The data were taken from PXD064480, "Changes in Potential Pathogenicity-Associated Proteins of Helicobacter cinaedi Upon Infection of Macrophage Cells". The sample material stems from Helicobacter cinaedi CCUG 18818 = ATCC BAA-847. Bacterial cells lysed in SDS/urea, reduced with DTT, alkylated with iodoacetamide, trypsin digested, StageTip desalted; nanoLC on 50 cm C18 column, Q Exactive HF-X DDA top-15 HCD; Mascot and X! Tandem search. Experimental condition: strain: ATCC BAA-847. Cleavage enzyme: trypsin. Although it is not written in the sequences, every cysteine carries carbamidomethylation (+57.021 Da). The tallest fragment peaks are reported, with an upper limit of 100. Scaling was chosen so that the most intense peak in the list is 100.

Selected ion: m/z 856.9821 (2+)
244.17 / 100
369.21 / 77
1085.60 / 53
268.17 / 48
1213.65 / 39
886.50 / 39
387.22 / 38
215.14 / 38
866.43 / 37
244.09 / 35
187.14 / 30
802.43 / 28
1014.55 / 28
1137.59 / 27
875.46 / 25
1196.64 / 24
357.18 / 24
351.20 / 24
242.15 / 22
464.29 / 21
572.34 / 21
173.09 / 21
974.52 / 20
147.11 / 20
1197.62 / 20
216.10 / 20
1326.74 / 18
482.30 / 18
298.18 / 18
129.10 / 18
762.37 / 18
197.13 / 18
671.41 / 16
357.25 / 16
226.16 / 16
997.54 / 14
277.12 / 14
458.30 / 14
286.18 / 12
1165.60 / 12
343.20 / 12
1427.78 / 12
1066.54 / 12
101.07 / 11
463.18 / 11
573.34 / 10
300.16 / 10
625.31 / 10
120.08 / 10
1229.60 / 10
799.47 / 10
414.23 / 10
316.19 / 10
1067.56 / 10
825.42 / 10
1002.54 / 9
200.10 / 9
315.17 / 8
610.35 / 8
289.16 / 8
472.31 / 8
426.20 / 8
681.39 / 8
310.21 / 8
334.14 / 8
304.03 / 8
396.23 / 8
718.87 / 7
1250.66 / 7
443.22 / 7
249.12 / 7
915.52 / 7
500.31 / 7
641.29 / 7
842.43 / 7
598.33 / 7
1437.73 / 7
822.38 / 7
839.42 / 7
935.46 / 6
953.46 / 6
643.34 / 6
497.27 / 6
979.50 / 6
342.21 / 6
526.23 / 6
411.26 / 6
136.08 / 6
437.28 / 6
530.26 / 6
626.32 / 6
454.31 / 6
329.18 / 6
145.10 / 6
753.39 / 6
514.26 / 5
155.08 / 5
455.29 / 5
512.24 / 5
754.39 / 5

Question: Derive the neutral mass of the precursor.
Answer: 1711.950 Da, which is the difference m/z − 1.00728 multiplied by 2.

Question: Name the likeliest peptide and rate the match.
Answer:
1. ATITLQAQSQVNTLPK, 99%

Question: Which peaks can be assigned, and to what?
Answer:
y1	147.11
y2	244.17
y3	357.25
y4	458.30
y5	572.34
y6	671.41
y7	799.47
y8	886.50
y9	1014.55
y10	1085.60
y11	1213.65
y12	1326.74
y13	1427.78
b2	173.09
b3	286.18
b4	387.22
b5	500.31
y1-18	129.10
y2-18	226.16
y9-17	997.54
y11-17	1196.64
y11-18^2	598.33
b2-18	155.08
b3-18	268.17
b4-18	369.21
b5-18	482.30
b6-18	610.35
b7-18	681.39
a2	145.10
a5	472.31
internal TI-28	187.14
internal TI-18	197.13
internal QA	200.10
internal TI	215.14
internal QS	216.10
internal LQ	242.15
internal TIT-18	298.18
internal SQV	315.17
internal TIT	316.19
internal NTL	329.18
internal TLQ	343.20
internal TLQA	414.23
internal QSQV	443.22
imm Q	101.07
Likely also present: FEGEIYVLSKEEGGR (2+), giving b2 277.12, y3 289.16, b3 334.14, b4 463.18, y7 762.37, y8 875.46, y9 974.52, y10 1137.59